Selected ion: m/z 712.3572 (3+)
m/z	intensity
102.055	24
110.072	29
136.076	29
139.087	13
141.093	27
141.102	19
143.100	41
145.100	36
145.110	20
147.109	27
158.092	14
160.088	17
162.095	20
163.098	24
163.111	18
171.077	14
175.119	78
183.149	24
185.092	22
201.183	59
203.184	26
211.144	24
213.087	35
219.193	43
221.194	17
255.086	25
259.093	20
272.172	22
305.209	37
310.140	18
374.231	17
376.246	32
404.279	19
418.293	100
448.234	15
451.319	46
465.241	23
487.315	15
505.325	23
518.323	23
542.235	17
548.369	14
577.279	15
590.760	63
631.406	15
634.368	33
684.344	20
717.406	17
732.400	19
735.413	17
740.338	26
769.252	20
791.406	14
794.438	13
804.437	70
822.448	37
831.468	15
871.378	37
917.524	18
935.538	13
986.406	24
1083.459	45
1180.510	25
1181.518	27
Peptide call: [iTRAQ8plex]-QLEEAEEEAQRANASR
Confidence: toss-up, 60%
Peak assignments:
102.06  Imm-E
158.09  y1-NH3
175.12  y1
804.44  b4

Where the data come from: Source organism: Homo sapiens. Recorded for this sample: material: uterosacral ligament connective tissue. Peptides were produced with trypsin as the protease. MS instrument: Q Exactive.